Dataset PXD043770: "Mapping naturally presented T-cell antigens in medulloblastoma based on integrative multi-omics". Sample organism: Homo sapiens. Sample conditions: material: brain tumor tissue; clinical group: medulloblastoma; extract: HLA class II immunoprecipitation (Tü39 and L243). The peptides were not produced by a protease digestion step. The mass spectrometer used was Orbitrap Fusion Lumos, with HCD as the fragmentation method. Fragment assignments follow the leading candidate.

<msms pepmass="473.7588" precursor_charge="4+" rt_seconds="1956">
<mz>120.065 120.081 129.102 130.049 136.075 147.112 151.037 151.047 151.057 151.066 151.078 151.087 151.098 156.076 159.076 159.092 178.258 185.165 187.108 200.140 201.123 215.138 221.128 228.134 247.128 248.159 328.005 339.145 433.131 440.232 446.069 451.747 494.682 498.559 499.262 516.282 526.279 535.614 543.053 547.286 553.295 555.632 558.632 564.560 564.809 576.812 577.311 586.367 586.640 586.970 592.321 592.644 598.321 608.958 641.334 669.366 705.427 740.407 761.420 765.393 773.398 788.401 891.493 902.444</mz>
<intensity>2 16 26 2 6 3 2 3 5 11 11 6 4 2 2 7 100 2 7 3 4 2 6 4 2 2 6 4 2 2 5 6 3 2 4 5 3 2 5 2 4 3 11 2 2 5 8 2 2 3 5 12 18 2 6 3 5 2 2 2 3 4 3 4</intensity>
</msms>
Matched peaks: 120.065 y1 | 248.159 y2 | 705.427 y6 | 891.493 y7 | 576.812 y9 2+ | 555.632 y14 3+ | 228.134 b2 | 598.321 b5 | 669.366 b6 | 740.407 b7 | 200.140 a2 | 120.081 imm. F | 159.092 imm. W
Leading candidate: VQRVDAAFNWSKNKKT
Est. probability: 99%
Could also be: -
Modified residues: none; Chemical formula: C84H134N26O24; Precursor mass error: -0.2 ppm; Matched intensity: 18%; Backbone bonds with an ion: 8 of 15; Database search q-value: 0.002; Observed mass: 1891.006 Da